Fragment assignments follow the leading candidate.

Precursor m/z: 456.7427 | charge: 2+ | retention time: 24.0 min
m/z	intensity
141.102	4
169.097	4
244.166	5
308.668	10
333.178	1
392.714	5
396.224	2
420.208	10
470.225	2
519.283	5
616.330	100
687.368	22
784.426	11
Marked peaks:
ion	m/z
int(AP-CO)	141.102
int(AP)	169.097
y6++	308.668
y3	333.178
y8++	392.714
y4	420.208
int(PVSGE)	470.225
y5	519.283
y6	616.330
y7	687.368
y8	784.426
Plausible peptides: {"GAPAPVSGEK": "firm"}
Molecular formula: C39H65N11O14
Precursor mass error: -0.4 ppm
Matched intensity: 96%
Cleavages seen: 6 of 9
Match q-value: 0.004
Protein's organism: Homo sapiens
Precursor neutral mass: 911.471 Da

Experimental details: Source organism: Homo sapiens. The sample: clinical group: ovarian cancer metastasis; extract: ECM enrichment, urea solubilization, trypsin digest. Protease used: trypsin. MS used: Q Exactive.